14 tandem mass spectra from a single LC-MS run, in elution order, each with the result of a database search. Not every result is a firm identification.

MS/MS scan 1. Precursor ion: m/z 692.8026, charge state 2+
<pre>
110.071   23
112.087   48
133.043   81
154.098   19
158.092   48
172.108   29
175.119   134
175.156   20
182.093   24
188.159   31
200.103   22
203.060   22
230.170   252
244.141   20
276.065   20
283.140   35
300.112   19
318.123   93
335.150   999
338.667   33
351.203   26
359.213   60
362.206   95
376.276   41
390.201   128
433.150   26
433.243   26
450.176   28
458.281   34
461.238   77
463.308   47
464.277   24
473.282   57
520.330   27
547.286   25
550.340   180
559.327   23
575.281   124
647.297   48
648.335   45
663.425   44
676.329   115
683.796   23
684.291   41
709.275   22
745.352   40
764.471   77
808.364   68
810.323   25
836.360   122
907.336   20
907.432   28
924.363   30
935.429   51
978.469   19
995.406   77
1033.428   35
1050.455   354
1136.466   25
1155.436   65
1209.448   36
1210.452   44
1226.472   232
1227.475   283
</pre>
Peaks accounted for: 175.119 y1, 335.150 y2, 450.176 y3, 709.275 y5, 810.323 y6, 924.363 y7, 995.406 y8, 390.201 b1, 461.238 b2, 575.281 b3, 676.329 b4, 836.360 b5, 935.429 b6, 1050.455 b7, 158.092 y1-NH3, 318.123 y2-NH3, 433.150 y3-NH3, 907.336 y7-NH3, 1033.428 b7-NH3, 362.206 a1, 433.243 a2, 547.286 a3, 648.335 a4, 808.364 a5, 907.432 a6, 683.796 precursor-H2O^2+, 684.291 precursor-NH3^2+, 276.065 int DC[+57.0215], 112.087 imm(R-NH3), 133.043 imm(C(cam)), 230.170 intact tag
Candidate peptides:
- [+229.1629]-C[+57.0215]ANTC[+57.0215]VDC[+57.0215]R	secure
Formula: C49[13C]4H90N17[15N]O19S3; Error: +0.7 ppm; Cleavages seen: 8 of 8; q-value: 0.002; Organism: Mus musculus

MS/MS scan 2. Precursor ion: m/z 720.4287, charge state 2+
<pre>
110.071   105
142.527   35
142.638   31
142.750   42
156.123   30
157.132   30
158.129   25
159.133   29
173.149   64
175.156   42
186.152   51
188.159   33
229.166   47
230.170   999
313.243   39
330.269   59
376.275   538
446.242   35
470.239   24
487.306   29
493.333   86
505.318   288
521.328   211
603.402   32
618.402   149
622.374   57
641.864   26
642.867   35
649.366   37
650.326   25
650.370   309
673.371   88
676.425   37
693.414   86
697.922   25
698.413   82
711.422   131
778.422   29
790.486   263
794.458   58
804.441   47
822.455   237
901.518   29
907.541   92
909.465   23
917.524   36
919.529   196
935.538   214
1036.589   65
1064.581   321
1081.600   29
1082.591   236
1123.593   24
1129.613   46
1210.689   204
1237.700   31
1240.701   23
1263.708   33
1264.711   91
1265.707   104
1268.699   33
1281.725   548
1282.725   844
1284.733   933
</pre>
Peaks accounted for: 376.275 y1, 505.318 y2, 618.402 y3, 790.486 y5, 919.529 y6, 1082.591 y7, 521.328 b2, 650.370 b3, 822.455 b5, 935.538 b6, 1064.581 b7, 487.306 y2-H2O, 901.518 y6-H2O, 804.441 b5-H2O, 917.524 b6-H2O, 330.269 a1, 493.333 a2, 622.374 a3, 794.458 a5, 907.541 a6, 1036.589 a7, 711.422 precursor-H2O^2+, 230.170 intact tag
Candidate peptides:
- K[+229.1629]YEATLEK[+229.1629]	favoured
- [+229.1629]-KYEATLEK[+229.1629]	outside chance
Organism: Mus musculus

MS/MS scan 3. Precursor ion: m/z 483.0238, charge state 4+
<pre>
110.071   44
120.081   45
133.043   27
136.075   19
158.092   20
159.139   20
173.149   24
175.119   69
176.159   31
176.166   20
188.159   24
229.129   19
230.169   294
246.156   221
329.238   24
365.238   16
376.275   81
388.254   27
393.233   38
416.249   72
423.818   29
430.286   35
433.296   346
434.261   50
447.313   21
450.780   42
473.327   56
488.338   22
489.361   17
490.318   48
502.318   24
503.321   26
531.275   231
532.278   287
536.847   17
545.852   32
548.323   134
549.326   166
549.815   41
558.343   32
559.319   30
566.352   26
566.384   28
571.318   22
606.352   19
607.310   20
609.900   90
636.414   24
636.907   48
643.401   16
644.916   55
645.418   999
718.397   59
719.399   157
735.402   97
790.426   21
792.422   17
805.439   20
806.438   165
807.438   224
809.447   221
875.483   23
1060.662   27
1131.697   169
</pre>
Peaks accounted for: 376.275 y1, 433.296 y2, 490.318 y3, 549.815 y8^2+, 606.352 y9^2+, 430.286 b2, 558.343 b3, 110.071 imm(H), 133.043 imm(C(cam)), 230.169 intact tag
Candidate peptides:
- [+229.1629]-SIQC[+57.0215]LTVHRN[+0.9840]GGK[+229.1629]	probable
Formula: C76[13C]8H143N23[15N]2O24S; Error: -0.3 ppm; Cleavages seen: 7 of 12; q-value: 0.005; Organism: Mus musculus

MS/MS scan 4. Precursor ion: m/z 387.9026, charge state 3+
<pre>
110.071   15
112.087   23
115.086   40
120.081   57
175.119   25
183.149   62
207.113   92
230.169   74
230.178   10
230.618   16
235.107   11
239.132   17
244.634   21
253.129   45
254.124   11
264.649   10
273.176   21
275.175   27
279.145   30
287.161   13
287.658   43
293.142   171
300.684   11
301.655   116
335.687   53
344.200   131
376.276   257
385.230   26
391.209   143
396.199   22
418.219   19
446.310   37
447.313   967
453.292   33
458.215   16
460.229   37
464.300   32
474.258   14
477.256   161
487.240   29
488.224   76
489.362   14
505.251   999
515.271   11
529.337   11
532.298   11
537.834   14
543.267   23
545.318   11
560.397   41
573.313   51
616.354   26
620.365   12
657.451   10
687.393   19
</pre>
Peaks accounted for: 376.276 y1, 447.313 y2, 560.397 y3, 657.451 y4, 464.300 y6^2+, 537.834 y7^2+, 235.107 b2, 391.209 b3, 505.251 b4, 253.129 b4^2+, 301.655 b5^2+, 487.240 b4-H2O, 488.224 b4-NH3, 293.142 b5-NH3^2+, 207.113 a2, 477.256 a4, 418.219 int FRN, 515.271 int FRNP, 112.087 imm(R-NH3), 120.081 imm(F), 230.169 intact tag
Candidate peptides:
- SFRNPLAK[+229.1629]	secure
Formula: C50[13C]4H89N14[15N]O13; Error: -0.8 ppm; Cleavages seen: 7 of 7; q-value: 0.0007; Organism: Mus musculus

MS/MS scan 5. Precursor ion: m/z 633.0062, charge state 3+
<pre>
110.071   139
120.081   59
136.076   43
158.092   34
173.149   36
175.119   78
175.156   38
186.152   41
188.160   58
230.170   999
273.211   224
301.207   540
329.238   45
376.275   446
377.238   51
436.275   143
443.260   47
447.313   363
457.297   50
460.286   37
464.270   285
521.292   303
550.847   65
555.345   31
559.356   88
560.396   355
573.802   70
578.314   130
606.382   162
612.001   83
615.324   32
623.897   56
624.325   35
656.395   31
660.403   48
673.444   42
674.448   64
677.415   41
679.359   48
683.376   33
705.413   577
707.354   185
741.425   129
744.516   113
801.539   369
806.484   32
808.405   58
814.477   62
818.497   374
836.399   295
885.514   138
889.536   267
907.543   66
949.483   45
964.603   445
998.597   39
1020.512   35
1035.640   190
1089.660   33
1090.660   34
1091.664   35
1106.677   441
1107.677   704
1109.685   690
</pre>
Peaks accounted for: 175.119 y1, 814.477 y7, 885.514 y8, 443.260 y8^2+, 998.597 y9, 301.207 b1, 158.092 y1-NH3, 273.211 a1, 110.071 imm(H)
Candidate peptides:
- [+229.1629]-AWHGGC[+57.0215]LALAELGRR as its M+1 isotope	outside chance

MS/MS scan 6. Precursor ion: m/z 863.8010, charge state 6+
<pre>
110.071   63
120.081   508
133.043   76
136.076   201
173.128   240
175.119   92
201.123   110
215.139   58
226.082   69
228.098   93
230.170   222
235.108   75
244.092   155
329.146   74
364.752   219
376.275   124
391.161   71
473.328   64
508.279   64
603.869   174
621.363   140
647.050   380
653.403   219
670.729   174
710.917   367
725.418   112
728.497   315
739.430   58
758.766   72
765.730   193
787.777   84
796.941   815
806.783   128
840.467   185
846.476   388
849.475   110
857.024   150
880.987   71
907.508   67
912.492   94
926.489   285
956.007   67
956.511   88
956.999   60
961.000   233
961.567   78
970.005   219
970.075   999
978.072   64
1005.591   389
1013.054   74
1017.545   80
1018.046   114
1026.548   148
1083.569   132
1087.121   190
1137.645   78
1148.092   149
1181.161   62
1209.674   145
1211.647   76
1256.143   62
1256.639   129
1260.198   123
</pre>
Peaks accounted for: 175.119 y1, 728.497 y4, 364.752 y4^2+, 857.024 y11^2+, 978.072 y13^2+, 508.279 b2, 621.363 b3, 849.475 b5, 603.869 b6^2+, 653.403 b7^2+, 710.917 b8^2+, 739.430 b9^2+, 796.941 b10^2+, 846.476 b11^2+, 926.489 b12^2+, 970.005 b13^2+, 1026.548 b14^2+, 1083.569 b15^2+, 1148.092 b16^2+, 961.000 b13-H2O^2+, 1017.545 b14-H2O^2+, 1256.143 b18-H2O^2+, 1256.639 b18-NH3^2+, 173.128 int SL-CO, 201.123 int SL, 215.139 int IT, 226.082 int NE-H2O, 235.108 int FS, 244.092 int NE, 391.161 int NEF, 120.081 imm(F), 133.043 imm(C(cam)), 136.076 imm(Y), 230.170 intact tag, 1018.046 b14-H2O^2+ iso1
Candidate peptides:
- [+229.1629]-MFIIDK[+229.1629]VDGDVC[+57.0215]SLNEFSITGSTYAP[+15.9949]EGEVLK[+229.1629]NDK[+229.1629]PVR as its M+1 isotope	probable
Formula: C218[13C]16H375N51[15N]4O71S2; Cleavages seen: 18 of 37; Organism: Mus musculus

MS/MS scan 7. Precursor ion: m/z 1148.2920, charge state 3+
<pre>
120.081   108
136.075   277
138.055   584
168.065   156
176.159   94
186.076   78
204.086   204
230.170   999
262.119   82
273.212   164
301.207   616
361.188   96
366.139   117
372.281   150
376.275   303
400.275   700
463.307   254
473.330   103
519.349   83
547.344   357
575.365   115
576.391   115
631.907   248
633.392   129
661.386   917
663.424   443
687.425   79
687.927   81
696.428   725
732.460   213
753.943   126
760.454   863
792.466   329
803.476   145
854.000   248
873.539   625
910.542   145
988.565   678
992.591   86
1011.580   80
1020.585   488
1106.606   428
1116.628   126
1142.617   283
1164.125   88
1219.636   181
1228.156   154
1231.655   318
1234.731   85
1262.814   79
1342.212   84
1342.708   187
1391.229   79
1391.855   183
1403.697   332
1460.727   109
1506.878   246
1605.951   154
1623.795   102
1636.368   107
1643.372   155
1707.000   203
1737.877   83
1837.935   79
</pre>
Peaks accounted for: 376.275 y1, 463.307 y2, 576.391 y3, 663.424 y4, 792.466 y5, 575.365 y6^2+, 1262.814 y7, 631.907 y7^2+, 1391.855 y8, 696.428 y8^2+, 1506.878 y9, 753.943 y9^2+, 1605.951 y10, 803.476 y10^2+, 1707.000 y11, 854.000 y11^2+, 910.542 y12^2+, 1020.585 y14^2+, 1106.606 y16^2+, 1164.125 y17^2+, 1228.156 y18^2+, 1342.212 y20^2+, 301.207 b1, 400.275 b2, 547.344 b3, 661.386 b4, 760.454 b5, 873.539 b6, 988.565 b7, 1116.628 b8, 1231.655 b9, 1403.697 b11, 1460.727 b12, 1623.795 b13, 687.425 y8-H2O^2+, 1011.580 y14-H2O^2+, 1219.636 y18-NH3^2+, 273.212 a1, 372.281 a2, 519.349 a3, 633.392 a4, 732.460 a5, 1142.617 precursor-NH3^3+, 262.119 int FN, 361.188 int VFN, 120.081 imm(F), 136.075 imm(Y), 230.170 intact tag, 687.927 y8-H2O^2+ iso1, 1342.708 y20^2+ iso1
Candidate peptides:
- [+229.1629]-AVFNVLDQN[+0.9840]GDGYITVDELK[+229.1629]ESLSK[+229.1629]	secure
Formula: C145[13C]12H251N32[15N]3O50; Error: +1.6 ppm; Cleavages seen: 23 of 24; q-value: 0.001; Organism: Mus musculus

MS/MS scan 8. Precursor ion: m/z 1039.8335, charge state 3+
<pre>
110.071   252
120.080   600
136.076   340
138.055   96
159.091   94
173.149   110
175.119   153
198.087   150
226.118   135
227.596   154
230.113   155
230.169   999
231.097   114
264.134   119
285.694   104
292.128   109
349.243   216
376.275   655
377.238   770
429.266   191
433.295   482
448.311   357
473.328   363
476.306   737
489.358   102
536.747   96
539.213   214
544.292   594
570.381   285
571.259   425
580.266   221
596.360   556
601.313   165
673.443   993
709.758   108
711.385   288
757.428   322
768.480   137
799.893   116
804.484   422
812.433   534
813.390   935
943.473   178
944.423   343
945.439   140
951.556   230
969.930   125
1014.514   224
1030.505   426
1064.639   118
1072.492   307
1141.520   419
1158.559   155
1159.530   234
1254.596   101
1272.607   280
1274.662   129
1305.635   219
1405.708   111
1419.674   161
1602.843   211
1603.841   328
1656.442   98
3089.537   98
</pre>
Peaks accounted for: 376.275 y1, 433.295 y2, 596.360 y3, 711.385 y4, 812.433 y5, 943.473 y6, 1030.505 y7, 1158.559 y8, 1305.635 y9, 429.266 b2, 544.292 b3, 601.313 b4, 813.390 b6, 1072.492 b8, 1159.530 b9, 1272.607 b10, 1419.674 b11, 1141.520 b9-H2O, 1254.596 b10-H2O, 230.113 int TQ, 264.134 int QY-CO, 292.128 int QY, 120.080 imm(F), 136.076 imm(Y), 230.169 intact tag
Candidate peptides:
- [+229.1629]-QADGPDMQSLFTQYFQSMTDYGK[+229.1629] as its M+1 isotope	secure
Formula: C132[13C]8H208N30[15N]2O44S2; Cleavages seen: 17 of 22; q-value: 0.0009; Organism: Mus musculus

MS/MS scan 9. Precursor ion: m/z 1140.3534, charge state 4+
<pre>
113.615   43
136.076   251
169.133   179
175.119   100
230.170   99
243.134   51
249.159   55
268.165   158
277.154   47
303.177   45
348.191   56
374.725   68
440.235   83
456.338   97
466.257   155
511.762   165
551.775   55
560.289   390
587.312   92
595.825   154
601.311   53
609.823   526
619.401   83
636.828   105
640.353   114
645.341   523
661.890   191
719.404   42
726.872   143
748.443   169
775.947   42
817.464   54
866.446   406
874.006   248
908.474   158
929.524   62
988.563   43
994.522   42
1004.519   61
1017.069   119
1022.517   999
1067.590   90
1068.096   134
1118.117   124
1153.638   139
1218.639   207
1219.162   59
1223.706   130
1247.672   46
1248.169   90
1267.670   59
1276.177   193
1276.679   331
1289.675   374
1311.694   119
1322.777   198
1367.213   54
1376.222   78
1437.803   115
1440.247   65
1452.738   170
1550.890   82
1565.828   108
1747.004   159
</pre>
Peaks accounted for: 175.119 y1, 303.177 y2, 440.235 y3, 640.353 y5, 866.446 y7, 1223.706 y8, 1322.777 y9, 661.890 y9^2+, 1437.803 y10, 719.404 y10^2+, 1550.890 y11, 775.947 y11^2+, 1747.004 y13, 874.006 y13^2+, 988.563 y15^2+, 1017.069 y16^2+, 1067.590 y17^2+, 1118.117 y18^2+, 1153.638 y19^2+, 1219.162 y20^2+, 1247.672 y21^2+, 1276.177 y22^2+, 1311.694 y23^2+, 1440.247 y25^2+, 456.338 b2, 619.401 b3, 748.443 b4, 908.474 b5, 1022.517 b6, 1218.639 b8, 1289.675 b9, 1452.738 b10, 1565.828 b11, 929.524 y14-NH3^2+, 1267.670 y22-NH3^2+, 1367.213 y24-NH3^2+, 994.522 a6, 243.134 int IE, 249.159 int LY-CO, 268.165 int PVA, 277.154 int LY, 348.191 int AYI, 136.076 imm(Y), 230.170 intact tag, 1068.096 y17^2+ iso1, 1248.169 y21^2+ iso1, 1276.679 y22^2+ iso1
Candidate peptides:
- [+229.1629]-LLYEC[+57.0215]NPVAYIIEQAGGMATTGTQPVLDVK[+229.1629]PESIHQR as its M+1 isotope	secure
Formula: C196[13C]8H328N50[15N]2O61S2; Cleavages seen: 29 of 36; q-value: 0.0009; Organism: Mus musculus

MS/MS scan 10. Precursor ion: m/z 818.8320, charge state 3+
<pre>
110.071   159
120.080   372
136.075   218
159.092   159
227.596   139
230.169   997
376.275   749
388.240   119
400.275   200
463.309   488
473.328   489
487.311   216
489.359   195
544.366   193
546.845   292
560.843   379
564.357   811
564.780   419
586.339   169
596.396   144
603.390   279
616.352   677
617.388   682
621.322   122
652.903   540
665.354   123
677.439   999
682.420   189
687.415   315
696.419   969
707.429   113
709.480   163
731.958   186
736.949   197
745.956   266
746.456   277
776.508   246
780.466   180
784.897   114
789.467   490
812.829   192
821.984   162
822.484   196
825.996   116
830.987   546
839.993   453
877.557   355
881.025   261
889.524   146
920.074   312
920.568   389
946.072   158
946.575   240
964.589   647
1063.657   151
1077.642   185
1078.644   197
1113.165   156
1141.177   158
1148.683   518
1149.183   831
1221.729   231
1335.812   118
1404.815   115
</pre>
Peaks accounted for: 376.275 y1, 463.309 y2, 564.357 y3, 677.439 y4, 776.508 y5, 877.557 y6, 964.589 y7, 1063.657 y8, 1221.729 y10, 920.074 y13^2+, 1077.642 y16^2+, 388.240 b2, 616.352 b4, 487.311 b5^2+, 560.843 b6^2+, 617.388 b7^2+, 652.903 b8^2+, 696.419 b9^2+, 745.956 b10^2+, 789.467 b11^2+, 839.993 b12^2+, 889.524 b13^2+, 946.072 b14^2+, 946.575 y7-H2O, 687.415 b9-H2O^2+, 736.949 b10-H2O^2+, 780.466 b11-H2O^2+, 830.987 b12-H2O^2+, 473.328 a3, 812.829 precursor-H2O^3+, 120.080 imm(F), 230.169 intact tag, 746.456 b10^2+ iso1, 920.568 y13^2+ iso1
Candidate peptides:
- [+229.1629]-ASLDK[+229.1629]FLASVSTVLTSK[+229.1629]	uncertain
- [+229.1629]-ASLDK[+229.1629]FIASVSTVLTSK[+229.1629]	uncertain

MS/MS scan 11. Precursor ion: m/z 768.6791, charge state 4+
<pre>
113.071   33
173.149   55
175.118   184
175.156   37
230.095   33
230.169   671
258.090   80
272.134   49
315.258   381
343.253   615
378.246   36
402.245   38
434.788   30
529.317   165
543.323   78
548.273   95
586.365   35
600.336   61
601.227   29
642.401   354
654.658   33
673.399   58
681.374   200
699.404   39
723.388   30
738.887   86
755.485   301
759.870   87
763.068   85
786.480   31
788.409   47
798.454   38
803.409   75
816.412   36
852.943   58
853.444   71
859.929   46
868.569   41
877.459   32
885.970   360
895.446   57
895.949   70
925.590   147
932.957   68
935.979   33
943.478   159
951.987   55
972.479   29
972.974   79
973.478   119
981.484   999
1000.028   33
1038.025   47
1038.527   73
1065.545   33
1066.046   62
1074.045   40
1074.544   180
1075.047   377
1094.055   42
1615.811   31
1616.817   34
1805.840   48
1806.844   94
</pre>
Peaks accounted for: 175.118 y1, 543.323 y5, 788.409 y7, 973.478 y9, 723.388 y11^2+, 885.970 y14^2+, 943.478 y15^2+, 1000.028 y16^2+, 529.317 b3, 642.401 b4, 755.485 b5, 868.569 b6, 925.590 b7, 877.459 y14-NH3^2+, 798.454 int PVEK[+229.1629]D, 230.169 intact tag
Candidate peptides:
- [+229.1629]-DLAILLGM[+15.9949]LDPVEK[+229.1629]DANNMPVTAR as its M+1 isotope	probable
Formula: C128[13C]8H230N32[15N]2O41S2; Cleavages seen: 13 of 23; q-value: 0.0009; Organism: Mus musculus

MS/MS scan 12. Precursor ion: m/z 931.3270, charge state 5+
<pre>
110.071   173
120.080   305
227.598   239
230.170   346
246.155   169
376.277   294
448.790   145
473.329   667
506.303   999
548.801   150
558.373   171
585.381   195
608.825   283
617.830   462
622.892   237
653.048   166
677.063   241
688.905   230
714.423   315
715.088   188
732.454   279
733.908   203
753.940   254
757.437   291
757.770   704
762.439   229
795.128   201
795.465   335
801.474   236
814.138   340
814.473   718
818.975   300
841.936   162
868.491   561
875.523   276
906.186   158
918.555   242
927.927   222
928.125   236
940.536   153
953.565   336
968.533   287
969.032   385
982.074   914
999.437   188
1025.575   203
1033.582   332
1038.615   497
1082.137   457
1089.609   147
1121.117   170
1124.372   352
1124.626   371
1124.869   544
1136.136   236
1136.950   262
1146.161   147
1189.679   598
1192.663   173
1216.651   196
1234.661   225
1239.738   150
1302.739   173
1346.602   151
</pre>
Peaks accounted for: 376.277 y1, 473.329 y2, 558.373 y5^2+, 622.892 y6^2+, 753.940 y8^2+, 968.533 y12^2+, 448.790 b4^2+, 506.303 b5^2+, 653.048 b12^3+, 714.423 b14^3+, 757.437 b15^3+, 795.128 b16^3+, 814.138 b17^3+, 868.491 b18^3+, 906.186 b19^3+, 110.071 imm(H), 120.080 imm(F), 230.170 intact tag, 757.770 b15^3+ iso1, 795.465 b16^3+ iso1, 814.473 b17^3+ iso1, 969.032 y12^2+ iso1
Candidate peptides:
- [+229.1629]-TAHK[+229.1629]N[+0.9840]GSTLK[+229.1629]ETAIELGYLTAEQFDEWVK[+229.1629]PK[+229.1629] as its M+1 isotope	probable
Formula: C198[13C]20H345N44[15N]5O61; Cleavages seen: 14 of 30

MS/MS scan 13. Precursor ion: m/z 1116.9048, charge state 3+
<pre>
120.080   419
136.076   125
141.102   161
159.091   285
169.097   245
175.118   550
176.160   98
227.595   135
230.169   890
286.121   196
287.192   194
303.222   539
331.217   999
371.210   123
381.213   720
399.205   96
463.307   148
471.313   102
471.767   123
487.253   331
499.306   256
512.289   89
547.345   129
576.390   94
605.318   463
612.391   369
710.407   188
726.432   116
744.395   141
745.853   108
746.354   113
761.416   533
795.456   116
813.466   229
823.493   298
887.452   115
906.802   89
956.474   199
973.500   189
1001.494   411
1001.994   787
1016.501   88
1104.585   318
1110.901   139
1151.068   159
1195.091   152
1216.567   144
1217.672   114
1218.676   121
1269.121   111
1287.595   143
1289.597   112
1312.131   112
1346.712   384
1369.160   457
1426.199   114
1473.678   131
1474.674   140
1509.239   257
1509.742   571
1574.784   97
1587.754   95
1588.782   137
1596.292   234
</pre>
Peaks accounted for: 175.118 y1, 605.318 y4, 761.416 y5, 381.213 y5^2+, 973.500 y7, 487.253 y7^2+, 745.853 y11^2+, 887.452 y14^2+, 1001.494 y16^2+, 1151.068 y19^2+, 1509.239 y27^2+, 331.217 b1, 499.306 b3, 612.391 b4, 726.432 b6, 813.466 b7, 1104.585 b10, 1217.672 b11, 1346.712 b12, 744.395 y5-NH3, 956.474 y7-NH3, 1287.595 y10-NH3, 1473.678 y11-NH3, 795.456 b7-H2O, 303.222 a1, 471.313 a3, 141.102 int PA-CO, 169.097 int PA, 286.121 int PMG, 371.210 int LWA, 399.205 int PMGL, 512.289 int PMGLL, 120.080 imm(F), 159.091 imm(W), 230.169 intact tag, 746.354 y11^2+ iso1, 1001.994 y16^2+ iso1, 1218.676 b11 iso1, 1474.674 y11-NH3 iso1, 1509.742 y27^2+ iso1
Candidate peptides:
- [+229.1629]-TPALGGSFSGLEPMGLLWAMEPDRPFWR as its M+1 isotope	secure
Formula: C152[13C]4H232N37[15N]O40S2; Cleavages seen: 15 of 27; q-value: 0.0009

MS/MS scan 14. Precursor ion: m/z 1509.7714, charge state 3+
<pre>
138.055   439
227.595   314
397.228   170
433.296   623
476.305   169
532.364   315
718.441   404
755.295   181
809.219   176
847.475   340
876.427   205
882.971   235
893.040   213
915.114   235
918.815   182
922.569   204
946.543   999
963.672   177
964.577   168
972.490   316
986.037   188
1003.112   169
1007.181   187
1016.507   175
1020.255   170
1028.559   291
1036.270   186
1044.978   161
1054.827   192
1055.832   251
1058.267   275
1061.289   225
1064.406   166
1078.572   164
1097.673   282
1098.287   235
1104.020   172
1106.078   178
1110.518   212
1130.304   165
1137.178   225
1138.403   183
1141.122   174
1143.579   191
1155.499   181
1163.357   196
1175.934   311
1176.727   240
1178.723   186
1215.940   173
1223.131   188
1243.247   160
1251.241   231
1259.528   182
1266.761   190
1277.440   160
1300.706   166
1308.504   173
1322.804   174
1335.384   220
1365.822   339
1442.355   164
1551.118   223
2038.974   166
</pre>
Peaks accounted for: 433.296 y2, 532.364 y3, 964.577 y6, 476.305 b2, 847.475 b5, 946.543 b6
Candidate peptides:
- [+229.1629]-FVIEEVPGELMQEDLATDDVMLLDTWDQVFVWVGK[+229.1629] as its M+2 isotope	uncertain

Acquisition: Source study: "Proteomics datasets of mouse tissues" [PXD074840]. Source organism: Mus musculus. Tissue lysis in RIPA, acetone precipitation, trypsin digestion, TMT11plex labelling, ZIC-HILIC glycopeptide enrichment; Vanquish Neo nanoLC, Orbitrap Exploris 240, DDA stepped HCD. Sample conditions: strain: C57BL/6N; sex: male and female mixed in TMT set. enzyme=trypsin. Spectra from Orbitrap Exploris 240, fragmentation method HCD.